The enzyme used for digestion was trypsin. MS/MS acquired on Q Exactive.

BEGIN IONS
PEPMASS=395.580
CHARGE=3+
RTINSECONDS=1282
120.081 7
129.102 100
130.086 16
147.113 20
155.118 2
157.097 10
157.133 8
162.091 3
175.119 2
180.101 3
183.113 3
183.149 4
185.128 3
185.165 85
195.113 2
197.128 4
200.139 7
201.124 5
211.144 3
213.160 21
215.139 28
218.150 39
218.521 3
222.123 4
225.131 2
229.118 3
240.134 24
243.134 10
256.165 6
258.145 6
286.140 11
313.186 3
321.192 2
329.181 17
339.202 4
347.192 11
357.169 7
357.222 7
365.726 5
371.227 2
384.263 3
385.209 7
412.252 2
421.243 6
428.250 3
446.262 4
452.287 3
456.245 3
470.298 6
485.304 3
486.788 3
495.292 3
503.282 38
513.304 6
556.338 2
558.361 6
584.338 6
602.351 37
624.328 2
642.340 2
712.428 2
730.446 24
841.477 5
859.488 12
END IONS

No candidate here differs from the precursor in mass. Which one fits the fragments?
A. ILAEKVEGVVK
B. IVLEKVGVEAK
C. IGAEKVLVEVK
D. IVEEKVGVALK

The answer is B. Series b and y, matched ions: 1 for A, 11 for B, 1 for C and 3 for D.

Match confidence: near certain, 99%
What each peak is: y1-18 = 129.10 | y1-17 = 130.09 | y1 = 147.11 | int. VG = 157.10 | a2 = 185.17 | y2-18 = 200.14 | y2-17 = 201.12 | b2 = 213.16 | int. LE-28 = 215.14 | y2 = 218.15 | int. VE = 229.12 | int. EK-18 = 240.13 | int. LE = 243.13 | int. VGV = 256.17 | int. EK = 258.15 | int. GVE = 286.14 | y3-18 = 329.18 | y3 = 347.19 | y7^2 = 365.73 | int. LEK = 371.23 | int. KVGV = 384.26 | int. VGVE = 385.21 | y8-18^2 = 421.24 | y4-18 = 428.25 | y4 = 446.26 | int. VLEK = 470.30 | y9^2 = 486.79 | y5 = 503.28 | y6-18 = 584.34 | y6 = 602.35 | y7-18 = 712.43 | y7 = 730.45 | y8-18 = 841.48 | y8 = 859.49